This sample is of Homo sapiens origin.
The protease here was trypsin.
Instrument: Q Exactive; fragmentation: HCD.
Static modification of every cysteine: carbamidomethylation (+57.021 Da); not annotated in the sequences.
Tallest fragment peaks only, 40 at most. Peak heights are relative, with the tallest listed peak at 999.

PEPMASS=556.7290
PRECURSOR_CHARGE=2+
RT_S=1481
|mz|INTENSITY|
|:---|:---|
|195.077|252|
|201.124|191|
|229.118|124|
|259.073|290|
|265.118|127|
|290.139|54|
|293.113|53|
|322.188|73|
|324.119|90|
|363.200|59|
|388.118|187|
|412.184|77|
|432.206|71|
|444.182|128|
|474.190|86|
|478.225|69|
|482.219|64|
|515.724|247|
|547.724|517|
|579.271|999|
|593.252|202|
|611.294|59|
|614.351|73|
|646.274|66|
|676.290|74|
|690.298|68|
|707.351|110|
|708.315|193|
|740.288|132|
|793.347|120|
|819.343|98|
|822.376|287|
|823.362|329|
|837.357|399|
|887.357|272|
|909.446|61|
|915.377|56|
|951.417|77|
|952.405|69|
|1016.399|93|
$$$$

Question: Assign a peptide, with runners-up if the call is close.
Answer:
#1 QM(ox)EEPCRF [99%]

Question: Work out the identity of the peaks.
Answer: 259.07 -> b2-NH3 | 290.14 -> y4^2 | 322.19 -> y2 | 388.12 -> b3-NH3 | 474.19 -> b7^2 | 482.22 -> y3 | 547.72 -> parent-H2O^2 | 579.27 -> y4 | 690.30 -> y5-H2O | 708.32 -> y5 | 819.34 -> y6-H2O | 837.36 -> y6

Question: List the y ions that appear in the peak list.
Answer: y2, y3, y4, y5 and y6.

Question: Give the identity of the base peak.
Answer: At m/z 579.271 the ion is y4, which denotes the last 4 residues (PCRF), charge 1+.